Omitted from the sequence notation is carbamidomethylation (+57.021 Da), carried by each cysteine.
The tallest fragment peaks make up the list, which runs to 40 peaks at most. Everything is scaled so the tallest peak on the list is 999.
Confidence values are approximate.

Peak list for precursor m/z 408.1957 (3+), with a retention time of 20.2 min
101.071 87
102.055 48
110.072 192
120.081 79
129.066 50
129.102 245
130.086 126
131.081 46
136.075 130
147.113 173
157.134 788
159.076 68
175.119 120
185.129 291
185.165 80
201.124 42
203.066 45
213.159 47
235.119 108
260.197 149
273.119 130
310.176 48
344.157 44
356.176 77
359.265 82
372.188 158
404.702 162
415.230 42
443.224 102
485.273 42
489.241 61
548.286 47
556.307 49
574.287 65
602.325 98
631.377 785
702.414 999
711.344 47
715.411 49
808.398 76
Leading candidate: ALDDPHYTYK (0.99)
Modifications: none; Chemical formula: C56H79N13O18; Calculated mass: 1221.5666 Da; Mass error: -1.1 ppm; Protein match: Probable exodeoxyribonuclease III protein XthA (Exonuclease III) (EXO III) (AP endonuclease VI) (xthA, P96273); Protein positions: 143-152; Measured neutral mass: 1221.565 Da
Ion assignments:
H immonium 110.072
y1-H2O 129.102
y1-NH3 130.086
Y immonium 136.075
y1 147.113
a2 157.134
b2 185.129
y2 310.176
y5^2+ 356.176
y6^2+ 404.702
y4 574.287
y5 711.344
y6 808.398

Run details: Organisms in this study: Homo sapiens and Mycobacterium tuberculosis H37Rv. Conditions of this sample: material: exhaled breath condensate; extract: total protein, trypsin digest. The digestion used trypsin. Tandem mass spectra were obtained on Q Exactive HF-X.